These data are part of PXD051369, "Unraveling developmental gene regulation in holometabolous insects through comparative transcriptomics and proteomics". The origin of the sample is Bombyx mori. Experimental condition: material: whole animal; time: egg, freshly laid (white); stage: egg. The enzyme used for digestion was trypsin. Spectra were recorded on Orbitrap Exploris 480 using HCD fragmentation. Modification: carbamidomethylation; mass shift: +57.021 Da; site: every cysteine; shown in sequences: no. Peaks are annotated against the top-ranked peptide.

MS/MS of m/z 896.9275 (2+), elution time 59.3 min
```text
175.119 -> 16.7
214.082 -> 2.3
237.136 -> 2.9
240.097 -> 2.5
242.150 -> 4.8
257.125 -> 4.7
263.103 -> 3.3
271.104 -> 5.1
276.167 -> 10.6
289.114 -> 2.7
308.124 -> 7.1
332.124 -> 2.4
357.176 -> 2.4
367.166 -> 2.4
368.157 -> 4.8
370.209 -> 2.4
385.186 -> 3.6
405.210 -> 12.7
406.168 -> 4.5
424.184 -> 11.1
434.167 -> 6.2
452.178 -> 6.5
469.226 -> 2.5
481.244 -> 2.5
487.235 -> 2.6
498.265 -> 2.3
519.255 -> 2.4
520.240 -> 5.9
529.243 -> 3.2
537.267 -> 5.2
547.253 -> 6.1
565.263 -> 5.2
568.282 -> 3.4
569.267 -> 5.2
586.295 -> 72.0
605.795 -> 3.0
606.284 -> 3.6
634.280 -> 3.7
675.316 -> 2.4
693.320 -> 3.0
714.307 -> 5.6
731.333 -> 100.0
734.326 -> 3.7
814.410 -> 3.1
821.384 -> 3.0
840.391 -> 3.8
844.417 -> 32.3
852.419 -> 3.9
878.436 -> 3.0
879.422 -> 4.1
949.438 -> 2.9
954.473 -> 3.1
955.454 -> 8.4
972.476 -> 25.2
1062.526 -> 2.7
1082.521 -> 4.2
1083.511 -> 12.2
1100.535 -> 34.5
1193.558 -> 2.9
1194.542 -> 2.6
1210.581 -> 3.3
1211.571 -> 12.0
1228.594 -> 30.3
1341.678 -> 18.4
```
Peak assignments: 175.119 = y1, 214.082 = b3-18, 242.150 = internal LQ, 257.125 = internal QQ, 271.104 = b4-18, 276.167 = y2, 289.114 = b4, 308.124 = internal SGY, 370.209 = internal LQQ, 385.186 = internal QQQ, 405.210 = y3, 424.184 = a5, 434.167 = b5-18, 452.178 = b5, 498.265 = internal LQQQ, 520.240 = y4, 537.267 = a6, 547.253 = b6-18, 565.263 = b6, 605.795 = y10-18^2+, 606.284 = y10-17^2+, 634.280 = y5, 675.316 = b7-18, 693.320 = b7, 714.307 = y6-17, 731.333 = y6, 821.384 = b8, 844.417 = y7, 949.438 = b9, 954.473 = y8-18, 955.454 = y8-17, 972.476 = y8, 1062.526 = b10, 1082.521 = y9-18, 1083.511 = y9-17, 1100.535 = y9, 1210.581 = y10-18, 1211.571 = y10-17, 1228.594 = y10, 1341.678 = y11
Best candidate: GSSGYLQQQLPNDETR (confidence 99%)
Modifications: none
Formula: C74H117N23O29
Precursor error: +0.9 ppm
Bond coverage: 12 of 15
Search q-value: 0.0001
Protein match: DUF1907 domain-containing protein (101745847, A0A8R2QUA0)
Taxon: Bombyx mori
Residues the ladder does not order: G1-G4